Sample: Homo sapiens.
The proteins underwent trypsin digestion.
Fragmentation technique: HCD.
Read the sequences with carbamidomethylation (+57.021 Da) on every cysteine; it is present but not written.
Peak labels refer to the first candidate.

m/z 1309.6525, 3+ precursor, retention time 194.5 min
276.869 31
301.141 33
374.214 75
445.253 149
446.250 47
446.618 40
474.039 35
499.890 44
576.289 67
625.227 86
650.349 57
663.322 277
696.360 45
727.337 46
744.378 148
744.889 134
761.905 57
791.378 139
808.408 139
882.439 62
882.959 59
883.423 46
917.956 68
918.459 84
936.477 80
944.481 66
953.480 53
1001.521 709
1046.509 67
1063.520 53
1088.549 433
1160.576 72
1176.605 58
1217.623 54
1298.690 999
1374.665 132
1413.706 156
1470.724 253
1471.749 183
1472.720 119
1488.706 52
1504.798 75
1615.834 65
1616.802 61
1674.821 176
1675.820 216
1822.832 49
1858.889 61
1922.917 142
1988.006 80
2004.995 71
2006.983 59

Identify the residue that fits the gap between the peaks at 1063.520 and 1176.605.
A gap of 113.085 fits leucine or isoleucine (L/I), residue mass 113.084.

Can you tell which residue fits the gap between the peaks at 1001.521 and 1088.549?
The match is serine (S): gap 87.028, residue mass 87.032.

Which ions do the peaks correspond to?
m/z 1298.690: y12
m/z 1001.521: y9
m/z 1088.549: y10
m/z 663.322: y6
m/z 1470.724: y14
m/z 1675.820: y16 M+1
m/z 1674.821: y16
m/z 1413.706: y13
m/z 445.253: y4
m/z 744.378: b13-NH3^2
m/z 1922.917: y18
m/z 808.408: b14-NH3^2
m/z 791.378: y7
m/z 1374.665: b12-NH3
m/z 918.459: b8-NH3
m/z 1988.006: b18-NH3
m/z 1504.798: b13
m/z 374.214: y3
m/z 2004.995: b18
m/z 917.956: b16^2
m/z 1046.509: b9-NH3
m/z 576.289: y5
m/z 944.481: b17-H2O^2
m/z 1615.834: b14-NH3
m/z 882.439: b15^2
m/z 1176.605: b10
m/z 953.480: b17^2
m/z 1063.520: b9
m/z 696.360: b12^2

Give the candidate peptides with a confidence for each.
QTIAHQQQQLTNLQMAAVTM[Oxidation]GFGDPLSPLQSMAAQR
Confidence: 0.99

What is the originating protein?
Poly(U)-binding-splicing factor PUF60 (PUF60, Q9UHX1), residues 86 to 121.

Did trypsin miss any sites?
Zero.

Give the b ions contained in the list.
b9, b10, b12, b13, b15, b16, b17 and b18.